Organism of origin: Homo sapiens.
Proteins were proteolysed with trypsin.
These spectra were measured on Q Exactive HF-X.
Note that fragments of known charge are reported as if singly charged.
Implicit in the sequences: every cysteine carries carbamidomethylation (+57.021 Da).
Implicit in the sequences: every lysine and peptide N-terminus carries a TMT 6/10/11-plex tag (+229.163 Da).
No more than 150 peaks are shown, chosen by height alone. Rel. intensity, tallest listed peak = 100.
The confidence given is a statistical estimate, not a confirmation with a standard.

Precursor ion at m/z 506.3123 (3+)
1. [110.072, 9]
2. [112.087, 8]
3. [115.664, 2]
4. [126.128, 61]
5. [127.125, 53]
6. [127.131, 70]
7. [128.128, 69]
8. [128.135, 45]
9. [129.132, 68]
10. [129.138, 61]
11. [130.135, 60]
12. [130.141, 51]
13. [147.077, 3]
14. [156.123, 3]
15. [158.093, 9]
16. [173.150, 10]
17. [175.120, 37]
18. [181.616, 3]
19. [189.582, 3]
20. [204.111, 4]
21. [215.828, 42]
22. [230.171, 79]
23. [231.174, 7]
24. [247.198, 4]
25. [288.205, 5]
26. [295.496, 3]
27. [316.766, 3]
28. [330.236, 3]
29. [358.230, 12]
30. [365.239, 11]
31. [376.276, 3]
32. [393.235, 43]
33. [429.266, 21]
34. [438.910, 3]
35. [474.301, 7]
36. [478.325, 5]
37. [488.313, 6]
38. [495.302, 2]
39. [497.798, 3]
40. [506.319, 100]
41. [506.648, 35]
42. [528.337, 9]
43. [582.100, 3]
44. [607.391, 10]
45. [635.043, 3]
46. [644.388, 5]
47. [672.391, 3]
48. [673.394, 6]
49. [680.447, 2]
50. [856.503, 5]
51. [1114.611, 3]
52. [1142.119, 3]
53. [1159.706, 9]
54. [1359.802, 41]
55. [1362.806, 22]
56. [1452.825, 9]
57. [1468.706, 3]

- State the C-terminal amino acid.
  Arginine, i.e. R.

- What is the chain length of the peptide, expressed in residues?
  Number of residues: 9.

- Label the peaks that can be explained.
  175.120 [y_1] | 495.302 [y_6^2] | 1159.706 [y_8] | 358.230 [b_1] | 429.266 [b_2] | 528.337 [b_3] | 607.391 [b_7^2] | 158.093 [y_1-NH3] | 330.236 [a_1] | 112.087 [immonium R-NH3] | 230.171 [tag ion] | 126.128 [reporter ion] | 127.125 [reporter ion] | 127.131 [reporter ion] | 128.128 [reporter ion] | 128.135 [reporter ion] | 129.132 [reporter ion] | 129.138 [reporter ion] | 130.135 [reporter ion] | 130.141 [reporter ion] | 231.174 [tag ion isotope]

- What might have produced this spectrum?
  QAVTNLKER
Estimated probability: 99%
Not ruled out: none